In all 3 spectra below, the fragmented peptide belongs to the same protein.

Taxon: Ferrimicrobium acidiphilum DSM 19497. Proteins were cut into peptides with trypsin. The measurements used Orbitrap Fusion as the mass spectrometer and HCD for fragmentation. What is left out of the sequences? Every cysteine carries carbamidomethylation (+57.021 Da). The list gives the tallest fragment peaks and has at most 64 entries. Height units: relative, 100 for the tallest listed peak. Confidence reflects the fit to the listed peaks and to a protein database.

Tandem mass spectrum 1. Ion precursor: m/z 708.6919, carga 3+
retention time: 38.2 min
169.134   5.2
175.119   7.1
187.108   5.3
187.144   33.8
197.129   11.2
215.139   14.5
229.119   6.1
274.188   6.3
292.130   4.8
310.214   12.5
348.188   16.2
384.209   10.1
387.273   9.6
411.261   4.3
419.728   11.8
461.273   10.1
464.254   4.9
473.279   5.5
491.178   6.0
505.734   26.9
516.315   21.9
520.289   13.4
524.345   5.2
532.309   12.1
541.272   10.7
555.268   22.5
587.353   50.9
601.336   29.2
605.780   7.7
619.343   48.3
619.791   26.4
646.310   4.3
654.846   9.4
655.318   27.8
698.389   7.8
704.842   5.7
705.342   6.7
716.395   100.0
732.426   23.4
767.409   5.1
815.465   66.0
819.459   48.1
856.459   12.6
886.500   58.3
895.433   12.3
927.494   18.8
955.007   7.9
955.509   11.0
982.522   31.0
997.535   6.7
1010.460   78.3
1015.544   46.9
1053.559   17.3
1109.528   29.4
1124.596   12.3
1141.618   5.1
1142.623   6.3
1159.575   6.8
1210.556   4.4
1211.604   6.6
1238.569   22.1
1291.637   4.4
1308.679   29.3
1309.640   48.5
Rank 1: TYRVPYDDVEAVEAEIVR 99%
Labelled peaks:
  716.395 y6
  1010.460 b8
  815.465 y7
  886.500 y8
  587.353 y5
  1015.544 y9
  1109.528 b9
  505.734 b8^2
  619.791 b10^2
  555.268 b9^2
  1238.569 b10
  516.315 y4
  520.289 b4
  895.433 b7
  197.129 internal VP
  387.273 y3
  698.389 y6-18
  175.119 y1
  705.342 b12^2 13C
  997.535 y9-18
  274.188 y2
  229.119 internal VE
  491.178 internal PYDD
  704.842 b12^2
  169.134 internal VP-28

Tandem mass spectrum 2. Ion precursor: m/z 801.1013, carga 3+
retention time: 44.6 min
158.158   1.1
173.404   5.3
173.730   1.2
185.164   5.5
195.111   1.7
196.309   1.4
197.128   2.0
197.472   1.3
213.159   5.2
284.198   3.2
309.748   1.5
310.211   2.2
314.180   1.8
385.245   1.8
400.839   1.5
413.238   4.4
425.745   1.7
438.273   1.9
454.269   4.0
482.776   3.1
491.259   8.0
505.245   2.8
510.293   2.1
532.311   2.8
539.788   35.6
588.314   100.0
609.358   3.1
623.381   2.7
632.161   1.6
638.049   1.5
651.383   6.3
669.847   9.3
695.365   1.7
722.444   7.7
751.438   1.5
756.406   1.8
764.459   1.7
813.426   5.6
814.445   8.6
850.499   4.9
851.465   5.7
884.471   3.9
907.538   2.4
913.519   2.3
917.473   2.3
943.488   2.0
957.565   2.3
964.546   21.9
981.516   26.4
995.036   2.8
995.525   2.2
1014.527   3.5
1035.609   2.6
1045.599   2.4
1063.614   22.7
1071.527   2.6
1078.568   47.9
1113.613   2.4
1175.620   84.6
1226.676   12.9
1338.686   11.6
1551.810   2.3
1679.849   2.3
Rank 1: VIAEPVIGAGGVYPPPAGYFASLR 99%
Labelled peaks:
  588.314 y11^2
  1175.620 y11
  1078.568 y10
  539.788 y10^2
  981.516 y9
  1063.614 b12
  964.546 b11
  1226.676 b13
  1338.686 y12
  669.847 y12^2
  491.259 y9^2
  722.444 b7
  813.426 y7
  185.164 a2
  213.159 b2
  850.499 b9
  413.238 b4
  884.471 y8
  284.198 b3
  609.358 b6
  995.036 y20^2
  1045.599 b12-18
  1679.849 y17
  1551.810 y15
  310.211 internal PVI
  510.293 b5
  197.128 internal PV
  438.273 internal PVIGA
  756.406 y6
  385.245 a4
  195.111 internal PP

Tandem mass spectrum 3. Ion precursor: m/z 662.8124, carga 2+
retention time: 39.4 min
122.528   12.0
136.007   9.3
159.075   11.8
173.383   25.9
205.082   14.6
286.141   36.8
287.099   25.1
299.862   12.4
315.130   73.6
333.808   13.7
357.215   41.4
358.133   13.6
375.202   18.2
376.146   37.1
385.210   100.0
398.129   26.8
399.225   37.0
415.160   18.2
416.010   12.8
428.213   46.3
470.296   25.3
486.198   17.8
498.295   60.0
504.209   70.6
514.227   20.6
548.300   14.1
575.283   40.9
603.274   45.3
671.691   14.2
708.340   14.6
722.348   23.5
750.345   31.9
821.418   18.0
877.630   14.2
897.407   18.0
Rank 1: DAQIFFVQGGGDA 99%
Labelled peaks:
  315.130 b3
  504.209 y6
  428.213 b4
  603.274 y7
  575.283 b5
  376.146 y5
  750.345 y8
  287.099 internal GGGD
  722.348 b6
  375.202 internal FVQ
  897.407 y9
  821.418 b7
  486.198 y6-18
  205.082 y2
  358.133 y5-18
  159.075 a2

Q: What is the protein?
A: L-lysine--8-amino-7-oxononanoate transaminase (bioK2, A0A0D8FS89).

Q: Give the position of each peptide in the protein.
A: DAQIFFVQGGGDA (96-108), TYRVPYDDVEAVEAEIVR (165-182), VIAEPVIGAGGVYPPPAGYFASLR (191-214).

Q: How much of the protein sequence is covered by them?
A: Together they cover 55 out of 419 residues (13%).